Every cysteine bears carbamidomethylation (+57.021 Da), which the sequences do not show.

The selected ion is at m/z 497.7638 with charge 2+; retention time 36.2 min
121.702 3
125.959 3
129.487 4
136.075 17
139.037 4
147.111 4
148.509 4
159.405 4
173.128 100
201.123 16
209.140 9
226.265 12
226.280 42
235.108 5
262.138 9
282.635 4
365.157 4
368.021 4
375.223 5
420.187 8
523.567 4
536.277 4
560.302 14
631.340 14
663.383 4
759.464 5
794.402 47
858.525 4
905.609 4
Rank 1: TVYAANIDK
Confidence in the match: almost certain
PTMs: none | Elemental formula: C44H71N11O15 | Monoisotopic mass: 993.5131 Da | Precursor mass error: -0.1 ppm | Matched intensity: 67% | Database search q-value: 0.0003 | Protein: RRM domain-containing protein (CHLRE_10g439700v5, A8IIL8) | Protein positions: 293-301
Labelled peaks:
121.702 3 unassigned
125.959 3 unassigned
129.487 4 unassigned
136.075 17 immonium Y
139.037 4 unassigned
147.111 4 y1
148.509 4 unassigned
159.405 4 unassigned
173.128 100 a2
201.123 16 b2
209.140 9 unassigned
226.265 12 unassigned
226.280 42 unassigned
235.108 5 int(YA)
262.138 9 y2
282.635 4 unassigned
365.157 4 unassigned
368.021 4 unassigned
375.223 5 y3
420.187 8 int(YAAN)
523.567 4 unassigned
536.277 4 unassigned
560.302 14 y5
631.340 14 y6
663.383 4 unassigned
759.464 5 unassigned
794.402 47 y7
858.525 4 unassigned
905.609 4 unassigned

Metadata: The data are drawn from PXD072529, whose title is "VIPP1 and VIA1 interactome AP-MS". The study covers Synechocystis sp. PCC 6803 and Chlamydomonas reinhardtii. Digitonin lysis, anti-VIPP1 (Protein A Dynabeads) or anti-FLAG M2 immunoprecipitation, SDS-PAGE, in-gel reduction, alkylation and trypsin digestion; nano-LC C18 with Orbitrap Exploris 480 FAIMS DDA or Orbitrap Astral DIA. Experimental condition: extract: co-immunoprecipitation eluate, in-gel trypsin digest. The proteins had been digested by trypsin. Note that fragmentation was by HCD.